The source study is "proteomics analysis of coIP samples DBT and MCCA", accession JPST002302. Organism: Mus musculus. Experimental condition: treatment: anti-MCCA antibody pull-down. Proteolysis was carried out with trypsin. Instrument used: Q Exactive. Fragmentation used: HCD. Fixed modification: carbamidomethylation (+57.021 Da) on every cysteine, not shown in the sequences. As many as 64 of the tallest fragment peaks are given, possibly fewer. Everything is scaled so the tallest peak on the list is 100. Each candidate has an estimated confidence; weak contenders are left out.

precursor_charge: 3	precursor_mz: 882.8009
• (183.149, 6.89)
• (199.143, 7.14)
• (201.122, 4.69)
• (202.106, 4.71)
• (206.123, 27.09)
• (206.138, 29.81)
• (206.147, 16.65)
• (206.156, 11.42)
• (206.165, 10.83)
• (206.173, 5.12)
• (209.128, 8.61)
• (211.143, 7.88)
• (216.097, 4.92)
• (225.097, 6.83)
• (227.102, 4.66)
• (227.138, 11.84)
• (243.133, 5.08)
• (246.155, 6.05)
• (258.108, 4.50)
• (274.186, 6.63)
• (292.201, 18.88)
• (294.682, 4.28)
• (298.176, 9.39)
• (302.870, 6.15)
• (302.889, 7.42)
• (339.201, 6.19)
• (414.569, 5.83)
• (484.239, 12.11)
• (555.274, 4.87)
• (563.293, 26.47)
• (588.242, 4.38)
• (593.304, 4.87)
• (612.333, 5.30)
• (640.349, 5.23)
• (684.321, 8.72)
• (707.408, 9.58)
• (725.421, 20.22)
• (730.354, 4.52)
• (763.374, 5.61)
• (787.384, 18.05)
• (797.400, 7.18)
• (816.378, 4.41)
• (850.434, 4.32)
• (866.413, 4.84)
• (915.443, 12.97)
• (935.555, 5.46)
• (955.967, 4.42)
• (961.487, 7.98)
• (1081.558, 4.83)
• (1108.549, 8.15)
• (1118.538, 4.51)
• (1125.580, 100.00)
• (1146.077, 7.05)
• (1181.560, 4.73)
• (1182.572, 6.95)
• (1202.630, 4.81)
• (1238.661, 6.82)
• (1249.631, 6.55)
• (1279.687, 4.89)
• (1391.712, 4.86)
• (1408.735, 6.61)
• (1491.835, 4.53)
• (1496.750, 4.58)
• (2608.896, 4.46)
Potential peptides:
1. (ac)-IAAGEKIPLSQEEIPLQGHAFEAR - strong
Molecular formula: C118H188N32O37 | Theoretical neutral mass: 2645.3813 Da | Bond coverage: 14 of 23 | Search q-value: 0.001 | Protein: Methylcrotonoyl-CoA carboxylase subunit alpha, mitochondrial (Mccc1, Q99MR8) | Residues: 358-381 | Residues the ladder does not order: I1-A2, G4-E5, P8-L9, S10-Q11, P15-L16, G18-H19, A20-E22, A23-R24
Assigned peaks:
1125.580	y10+
563.293	y10++
725.421	b7+
787.384	y7+
915.443	y8+
484.239	b5+
227.138	b2+
707.408	b7-H2O+
298.176	b3+
684.321	internal-PLSQEE
209.128	b2-H2O+
1108.549	y10-NH3+
961.487	y17++
211.143	internal-IP
199.143	a2+
183.149	internal-IP-CO
1238.661	y11+
1408.735	b13+
339.201	internal-PLQ
246.155	y2+
935.555	b9+
612.333	b6+
640.349	b12++
243.133	internal-EI
216.097	internal-SQ
1279.687	b12+
593.304	y5+
555.274	internal-PLSQE
1391.712	b13-NH3+
201.122	internal-LS
1496.750	y13+
258.108	internal-QE